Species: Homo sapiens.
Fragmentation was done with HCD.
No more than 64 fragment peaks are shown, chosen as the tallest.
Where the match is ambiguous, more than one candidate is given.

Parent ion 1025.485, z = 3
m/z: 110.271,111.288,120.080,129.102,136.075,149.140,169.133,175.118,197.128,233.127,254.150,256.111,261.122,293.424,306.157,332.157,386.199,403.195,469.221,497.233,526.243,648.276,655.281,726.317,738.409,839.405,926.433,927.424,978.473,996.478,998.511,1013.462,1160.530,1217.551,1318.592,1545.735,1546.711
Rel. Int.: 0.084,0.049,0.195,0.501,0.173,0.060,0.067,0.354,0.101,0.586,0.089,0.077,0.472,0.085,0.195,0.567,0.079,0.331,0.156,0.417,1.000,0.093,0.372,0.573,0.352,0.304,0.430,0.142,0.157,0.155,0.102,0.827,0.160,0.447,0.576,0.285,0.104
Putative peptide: QEKPVGQ(+0.98)DIPYAAMGGLTGFSSLAEGYMR - strong / Q(+0.98)EKPVGQDIPYAAMGGLTGFSSLAEGYMR - very weak
Positional isomers that this scan does not fully resolve.
Elemental formula: C135H208N34O44S2 | Calculated mass: 3073.4525 Da | Share of listed intensity explained: 79% | Organism: Homo sapiens | Residues whose order the peaks leave open: Q1-K3, P4-M14, G15-L17
Fragment matches for the first candidate:
ion	m/z
immonium F	120.08
immonium Y	136.08
PV-CO internal	169.13
y_1	175.12
PV internal	197.13
b_4-H2O²⁺	233.13
PVG internal	254.15
PY internal	261.12
y_2	306.16
PYA internal	332.16
b_3	386.20
PYAA internal	403.20
y_3	469.22
y_4	526.24
y_5	655.28
y_6	726.32
y_7	839.41
y_8	926.43
b_9-H2O	978.47
y_9	1013.46
y_10	1160.53
y_11	1217.55
y_12	1318.59
y_15	1545.74